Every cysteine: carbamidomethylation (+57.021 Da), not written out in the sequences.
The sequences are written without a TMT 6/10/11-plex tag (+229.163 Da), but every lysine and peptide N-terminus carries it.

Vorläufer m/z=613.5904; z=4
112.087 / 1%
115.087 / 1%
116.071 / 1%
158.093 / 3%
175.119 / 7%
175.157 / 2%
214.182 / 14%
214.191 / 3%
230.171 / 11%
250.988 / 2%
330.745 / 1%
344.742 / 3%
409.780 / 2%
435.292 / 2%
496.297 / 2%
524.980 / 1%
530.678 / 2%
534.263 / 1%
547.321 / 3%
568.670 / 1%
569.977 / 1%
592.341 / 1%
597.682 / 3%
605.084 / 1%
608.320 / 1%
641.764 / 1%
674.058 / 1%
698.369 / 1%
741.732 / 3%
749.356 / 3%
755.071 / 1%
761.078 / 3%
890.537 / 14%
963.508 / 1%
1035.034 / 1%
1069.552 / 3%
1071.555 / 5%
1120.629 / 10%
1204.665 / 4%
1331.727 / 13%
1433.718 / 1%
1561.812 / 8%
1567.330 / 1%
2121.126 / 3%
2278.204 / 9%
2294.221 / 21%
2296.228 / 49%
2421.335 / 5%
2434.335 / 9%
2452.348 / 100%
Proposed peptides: {"TKSDTEPQKSQQSSGR": "99%"}
Elemental formula: C93[13C]12H178N27[15N]3O36; Matched intensity: 23%; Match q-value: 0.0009; Protein match: EH domain-binding protein 1 (EHBP1, Q8NDI1); Location: 647-662; Observed mass: 2450.332 Da; Stretches of unproven order: S3-D4, P7-K9, S10-Q11, Q12-G15
Assignments:
112.087 / 1% imm(R-NH3)
115.087 / 1% none
116.071 / 1% none
158.093 / 3% y1-NH3
175.119 / 7% y1
175.157 / 2% none
214.182 / 14% none
214.191 / 3% none
230.171 / 11% tag ion
250.988 / 2% none
330.745 / 1% none
344.742 / 3% b2 2+
409.780 / 2% none
435.292 / 2% none
496.297 / 2% b5 2+
524.980 / 1% none
530.678 / 2% none
534.263 / 1% y5
547.321 / 3% none
568.670 / 1% none
569.977 / 1% none
592.341 / 1% none
597.682 / 3% none
605.084 / 1% none
608.320 / 1% none
641.764 / 1% none
674.058 / 1% none
698.369 / 1% none
741.732 / 3% none
749.356 / 3% y7
755.071 / 1% none
761.078 / 3% none
890.537 / 14% b4
963.508 / 1% none
1035.034 / 1% none
1069.552 / 3% none
1071.555 / 5% none
1120.629 / 10% b6
1204.665 / 4% none
1331.727 / 13% y10
1433.718 / 1% none
1561.812 / 8% y12
1567.330 / 1% none
2121.126 / 3% y15
2278.204 / 9% none
2294.221 / 21% none
2296.228 / 49% none
2421.335 / 5% none
2434.335 / 9% none
2452.348 / 100% none

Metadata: The sample was obtained from Homo sapiens. The sample: strain: iPSC line with NKX2-1 GFP and SFTPC tdTomato reporters; material: iPSC-derived alveolar epithelial type 2 cells; genotype: doxycycline-inducible KRAS G12D in AAVS1; extract: whole proteome; tmt mix: doxycycline vs vehicle. Peptides were produced with trypsin as the protease. The mass spectrometer was Q Exactive HF-X. The peak lists were processed by MaxQuant, which moves fragments of known charge to their 1+ m/z.